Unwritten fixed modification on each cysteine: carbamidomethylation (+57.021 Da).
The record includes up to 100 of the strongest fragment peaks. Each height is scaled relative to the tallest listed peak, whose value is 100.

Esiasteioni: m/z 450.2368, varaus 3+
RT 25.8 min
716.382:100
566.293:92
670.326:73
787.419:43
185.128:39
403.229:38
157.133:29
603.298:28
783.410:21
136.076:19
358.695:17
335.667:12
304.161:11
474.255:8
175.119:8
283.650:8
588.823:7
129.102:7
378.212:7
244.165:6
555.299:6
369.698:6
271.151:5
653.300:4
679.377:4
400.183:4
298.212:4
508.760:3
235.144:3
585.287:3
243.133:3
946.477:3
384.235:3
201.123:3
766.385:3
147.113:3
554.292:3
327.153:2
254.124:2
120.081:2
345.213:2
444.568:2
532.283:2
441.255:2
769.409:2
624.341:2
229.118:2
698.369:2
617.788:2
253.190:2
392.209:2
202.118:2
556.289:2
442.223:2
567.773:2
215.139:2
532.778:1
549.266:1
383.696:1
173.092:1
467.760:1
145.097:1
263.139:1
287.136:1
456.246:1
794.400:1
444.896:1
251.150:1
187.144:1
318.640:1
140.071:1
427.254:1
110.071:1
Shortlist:
#1 NRLGNDLYVER - 0.99
Monoisotopic mass: 1347.6895 Da
Share of listed intensity explained: 49%
Bonds covered: 9 of 10
Neutral mass: 1347.689 Da
Stretches of unproven order: N1-R2
Annotation: 175.119 -> y1; 304.161 -> y2; 403.229 -> y3; 202.118 -> y3(2+); 566.293 -> y4; 283.650 -> y4(2+); 679.377 -> y5; 794.400 -> y6; 271.151 -> b2; 384.235 -> b3; 441.255 -> b4; 555.299 -> b5; 670.326 -> b6; 335.667 -> b6(2+); 783.410 -> b7; 392.209 -> b7(2+); 946.477 -> b8; 287.136 -> y2-NH3; 549.266 -> y4-NH3; 254.124 -> b2-NH3; 653.300 -> b6-NH3; 327.153 -> b6-NH3(2+); 766.385 -> b7-NH3; 383.696 -> b7-NH3(2+); 201.123 -> internal DL-CO; 229.118 -> internal DL; 235.144 -> internal YV-CO; 263.139 -> internal YV; 400.183 -> internal LGND; 136.076 -> Y immonium

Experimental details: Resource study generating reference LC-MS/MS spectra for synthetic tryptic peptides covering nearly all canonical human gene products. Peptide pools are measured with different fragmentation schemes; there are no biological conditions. The sample: run type: standard. Fragmentation was done with HCD. The sample consists of synthetic peptides.